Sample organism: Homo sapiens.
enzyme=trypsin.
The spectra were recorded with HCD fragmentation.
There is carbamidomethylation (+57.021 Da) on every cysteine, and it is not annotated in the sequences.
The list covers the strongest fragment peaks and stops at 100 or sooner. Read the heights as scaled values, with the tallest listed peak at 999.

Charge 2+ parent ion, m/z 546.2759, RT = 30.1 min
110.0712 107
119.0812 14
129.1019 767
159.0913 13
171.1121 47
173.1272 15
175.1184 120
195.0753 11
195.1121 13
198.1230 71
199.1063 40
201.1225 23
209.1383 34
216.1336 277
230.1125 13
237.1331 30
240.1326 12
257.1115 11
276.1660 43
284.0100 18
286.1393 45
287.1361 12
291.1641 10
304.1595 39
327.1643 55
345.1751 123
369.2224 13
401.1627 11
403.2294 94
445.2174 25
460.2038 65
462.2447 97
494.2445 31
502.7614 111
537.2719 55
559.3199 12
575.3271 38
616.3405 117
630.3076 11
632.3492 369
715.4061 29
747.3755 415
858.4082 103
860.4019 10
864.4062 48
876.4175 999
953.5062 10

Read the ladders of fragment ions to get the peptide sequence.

The neutral mass calculated from the precursor m/z 546.2759 and charge 2+ is 1090.537 Da.

y ions, from the C-terminus, starting at water plus a proton (19.018):
y1 175.1184: +156.1006 = R
y2 276.1660: +101.0476 = T
y3 462.2447: +186.0787 = W
y4 575.3271: +113.0824 = L/I
y5 632.3492: +57.0221 = G
y6 747.3755: +115.0263 = D
y7 876.4175: +129.0420 = E
Delta mass, final y ion to intact peptide (MH+): 215.13 = a gap (could be K + S, in either order)

Start at 1.007 (a proton) and follow the b series from the N-terminus:
b2 216.1336: +215.1263 = a gap (could be K + S, in either order)
b3 345.1751: +129.0415 = E
b4 460.2038: +115.0287 = D
b6 630.3076: +170.1038 = a gap (could be A + V, or G + L/I, in either order)
MH+ less water exceeds the last b ion by 443.23, corresponding to a gap, not read here

So far the sequence reads (215.1263 Da)EDGLWTR, with masses in place of the unread parts. L is written for L/I.

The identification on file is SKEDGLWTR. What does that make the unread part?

The gap of 215.1263 is SK, calculated 215.127.
Calculated mass 1090.541 Da; observed 1090.537 Da.

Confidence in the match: 0.99
Fragment annotation: 175.1184 = y1, 276.1660 = y2, 462.2447 = y3, 575.3271 = y4, 632.3492 = y5, 747.3755 = y6, 876.4175 = y7, 502.7614 = y8²⁺, 216.1336 = b2, 345.1751 = b3, 460.2038 = b4, 630.3076 = b6, 445.2174 = y3-NH3, 858.4082 = y7-H2O, 494.2445 = y8-NH3²⁺, 198.1230 = b2-H2O, 199.1063 = b2-NH3, 327.1643 = b3-H2O, 537.2719 = parent-H2O²⁺, 171.1121 = GL internal, 286.1393 = DGL internal, 159.0913 = immonium W